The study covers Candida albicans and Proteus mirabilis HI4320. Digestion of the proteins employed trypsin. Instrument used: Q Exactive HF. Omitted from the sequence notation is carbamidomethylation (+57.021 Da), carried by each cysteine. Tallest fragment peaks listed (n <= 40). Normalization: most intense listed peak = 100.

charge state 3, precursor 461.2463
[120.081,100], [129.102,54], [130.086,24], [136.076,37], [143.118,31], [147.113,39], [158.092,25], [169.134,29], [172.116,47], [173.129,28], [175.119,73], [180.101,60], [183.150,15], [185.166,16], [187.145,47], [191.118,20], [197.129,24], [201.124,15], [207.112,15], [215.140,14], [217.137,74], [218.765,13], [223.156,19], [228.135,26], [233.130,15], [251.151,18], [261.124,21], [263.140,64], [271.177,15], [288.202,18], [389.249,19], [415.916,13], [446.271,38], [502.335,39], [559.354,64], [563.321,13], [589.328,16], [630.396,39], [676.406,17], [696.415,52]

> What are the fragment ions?
175.119: y1 +R; 288.202: y2 +L; 446.271: y4 +AS; 559.354: y5 +L; 696.415: y6 +H; 261.124: b2 +LM[Oxidation]; 158.092: y1-NH3; 271.177: y2-NH3; 197.129: b2-CH4SO; 233.130: a2

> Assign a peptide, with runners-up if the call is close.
{"LM[Oxidation]DNPVHLASLR": "very high"}

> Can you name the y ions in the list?
y1, y2, y4, y5 and y6.

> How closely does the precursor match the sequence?
Computed m/z 461.2467, giving -0.9 ppm error.